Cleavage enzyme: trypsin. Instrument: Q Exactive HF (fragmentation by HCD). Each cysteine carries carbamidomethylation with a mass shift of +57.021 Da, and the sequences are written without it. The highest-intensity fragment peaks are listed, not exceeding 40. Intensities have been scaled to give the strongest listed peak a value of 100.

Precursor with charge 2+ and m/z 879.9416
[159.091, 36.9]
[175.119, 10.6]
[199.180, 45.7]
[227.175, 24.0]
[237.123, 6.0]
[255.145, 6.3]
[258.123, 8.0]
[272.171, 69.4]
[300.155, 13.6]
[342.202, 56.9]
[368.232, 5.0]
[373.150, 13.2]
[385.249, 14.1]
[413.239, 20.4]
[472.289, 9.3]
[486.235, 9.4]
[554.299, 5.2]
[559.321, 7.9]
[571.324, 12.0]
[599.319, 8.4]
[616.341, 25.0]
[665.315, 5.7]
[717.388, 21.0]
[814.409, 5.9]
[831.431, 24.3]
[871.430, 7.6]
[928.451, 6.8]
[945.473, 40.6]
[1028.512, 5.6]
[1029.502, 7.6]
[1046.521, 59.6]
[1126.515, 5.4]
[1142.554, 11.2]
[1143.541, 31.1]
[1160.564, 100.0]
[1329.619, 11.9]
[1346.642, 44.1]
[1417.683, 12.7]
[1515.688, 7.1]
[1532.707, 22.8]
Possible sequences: {"LLDAWNTNNTGSSIPR": "firm"}
PTMs: none; Calculated mass: 1757.8697 Da; Error: -0.6 ppm; Precursor neutral mass: 1757.869 Da
Marked peaks:
* 159.091 = immonium W
* 175.119 = y(1)
* 199.180 = a(2)
* 227.175 = b(2)
* 255.145 = y(2)-17
* 258.123 = internal AW
* 272.171 = y(2)
* 300.155 = internal LDA
* 342.202 = b(3)
* 368.232 = y(3)-17
* 373.150 = internal DAW
* 413.239 = b(4)
* 472.289 = y(4)
* 486.235 = internal LDAW
* 559.321 = y(5)
* 571.324 = a(5)
* 599.319 = b(5)
* 616.341 = y(6)
* 665.315 = y(12)-17(2+)
* 717.388 = y(7)
* 814.409 = b(7)
* 831.431 = y(8)
* 871.430 = precursor-17(2+)
* 928.451 = b(8)
* 945.473 = y(9)
* 1028.512 = y(10)-18
* 1029.502 = y(10)-17
* 1046.521 = y(10)
* 1126.515 = b(10)-17
* 1142.554 = y(11)-18
* 1143.541 = b(10)
* 1160.564 = y(11)
* 1329.619 = y(12)-17
* 1346.642 = y(12)
* 1417.683 = y(13)
* 1515.688 = y(14)-17
* 1532.707 = y(14)